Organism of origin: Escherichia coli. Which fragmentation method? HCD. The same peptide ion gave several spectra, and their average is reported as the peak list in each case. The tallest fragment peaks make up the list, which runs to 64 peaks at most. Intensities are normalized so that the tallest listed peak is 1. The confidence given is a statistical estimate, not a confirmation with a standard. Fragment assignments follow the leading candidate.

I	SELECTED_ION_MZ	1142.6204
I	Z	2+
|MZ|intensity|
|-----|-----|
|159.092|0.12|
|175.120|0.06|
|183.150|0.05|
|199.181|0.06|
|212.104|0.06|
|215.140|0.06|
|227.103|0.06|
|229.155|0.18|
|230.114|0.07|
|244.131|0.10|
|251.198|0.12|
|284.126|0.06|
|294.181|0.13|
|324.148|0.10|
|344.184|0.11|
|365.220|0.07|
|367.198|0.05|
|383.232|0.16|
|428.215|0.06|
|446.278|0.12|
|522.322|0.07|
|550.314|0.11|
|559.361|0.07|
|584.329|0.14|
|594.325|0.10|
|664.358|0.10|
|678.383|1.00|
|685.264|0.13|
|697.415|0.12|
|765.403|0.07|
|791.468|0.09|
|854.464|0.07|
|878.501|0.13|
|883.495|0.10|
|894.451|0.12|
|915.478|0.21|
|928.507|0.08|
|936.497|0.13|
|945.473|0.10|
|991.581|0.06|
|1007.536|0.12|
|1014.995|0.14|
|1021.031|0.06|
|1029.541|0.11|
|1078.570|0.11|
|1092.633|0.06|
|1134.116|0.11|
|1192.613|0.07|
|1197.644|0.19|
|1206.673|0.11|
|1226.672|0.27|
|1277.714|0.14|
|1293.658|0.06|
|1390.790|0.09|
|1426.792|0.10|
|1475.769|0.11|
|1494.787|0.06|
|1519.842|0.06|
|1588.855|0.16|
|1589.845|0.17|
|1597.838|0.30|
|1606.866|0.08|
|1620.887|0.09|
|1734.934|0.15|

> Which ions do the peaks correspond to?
{"294.181": "y2", "678.383": "y6", "791.468": "y7", "878.501": "y8", "991.581": "y9", "1092.633": "y10", "1206.673": "y11", "1277.714": "y12", "1390.790": "y13", "1519.842": "y14", "1620.887": "y15", "1734.934": "y16", "936.497": "y17²⁺", "1029.541": "y18²⁺", "550.314": "b4", "664.358": "b5", "765.403": "b6", "894.451": "b7", "1007.536": "b8", "1078.570": "b9", "1192.613": "b10", "1293.658": "b11", "1606.866": "b14", "1021.031": "y18-NH3²⁺", "1475.769": "b13-H2O", "1588.855": "b14-H2O", "1589.845": "b14-NH3", "199.181": "a2", "522.322": "a4", "1134.116": "prec-NH3²⁺", "215.140": "internal TL", "324.148": "internal WH", "344.184": "internal TEL", "428.215": "internal ELAN", "159.092": "immonium W"}

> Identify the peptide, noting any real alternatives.
LIWHNTELANTLSIPSSLFK [99%]

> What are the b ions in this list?
b4, b5, b6, b7, b8, b9, b10, b11 and b14.

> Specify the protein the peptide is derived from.
Protein nucleotidyltransferase SelO (selO, P77649), residues 30 to 49.

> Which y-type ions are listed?
y2, y6, y7, y8, y9, y10, y11, y12, y13, y14, y15, y16, y17 and y18.

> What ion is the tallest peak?
Peak m/z 678.383 -> y6: the last 6 residues (PSSLFK), charge 1+.